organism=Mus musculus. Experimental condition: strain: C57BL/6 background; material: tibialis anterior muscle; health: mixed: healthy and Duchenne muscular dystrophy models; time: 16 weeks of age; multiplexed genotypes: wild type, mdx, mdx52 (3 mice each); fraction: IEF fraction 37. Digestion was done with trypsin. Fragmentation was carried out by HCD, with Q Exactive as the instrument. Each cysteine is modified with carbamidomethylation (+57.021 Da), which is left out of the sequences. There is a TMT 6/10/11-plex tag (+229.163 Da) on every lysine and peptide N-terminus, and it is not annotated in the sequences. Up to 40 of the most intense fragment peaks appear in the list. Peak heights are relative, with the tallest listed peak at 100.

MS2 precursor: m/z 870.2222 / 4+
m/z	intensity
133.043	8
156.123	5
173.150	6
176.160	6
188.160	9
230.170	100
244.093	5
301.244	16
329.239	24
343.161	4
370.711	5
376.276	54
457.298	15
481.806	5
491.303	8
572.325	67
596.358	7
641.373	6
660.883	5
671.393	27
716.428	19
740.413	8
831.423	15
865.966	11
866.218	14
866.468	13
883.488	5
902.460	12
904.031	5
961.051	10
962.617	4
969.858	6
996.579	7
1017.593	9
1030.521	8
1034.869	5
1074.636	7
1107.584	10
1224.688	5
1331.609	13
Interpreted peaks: C(cam) immonium at 133.043; intact tag at 230.170; int QD at 244.093; a1 at 301.244; b1 at 329.239; int QDV at 343.161; y1 at 376.276; b2 at 457.298; y4^2+ at 481.806; y2 at 491.303; b3 at 572.325; y6^2+ at 596.358; y7^2+ at 660.883; b4 at 671.393; y12^3+ at 716.428; b5 at 831.423; prec-17^4+ at 865.966; prec-17^4+ iso1 at 866.218; prec-17^4+ iso2 at 866.468; b6 at 902.460; y9^2+ at 904.031; y10^2+ at 961.051; y11^2+ at 1017.593; b7 at 1030.521; b21^3+ at 1034.869; y15^2+ at 1224.688; b10 at 1331.609
Sequence: VQDVCAQGEDILNKEETQNKDK
P(correct): 0.99
PTMs: only the fixed ones | Monoisotopic mass: 3476.8592 Da | Precursor mass error: +0.1 ppm | Backbone bonds with an ion: 16 of 21 | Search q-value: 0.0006 | From protein: Spectrin alpha chain, erythrocytic 1 (Spta1, P08032) | Position in protein: 1873-1894 | Order not fixed by the main ion series: G8-D10, K14-E15, T17-Q18, N19-K20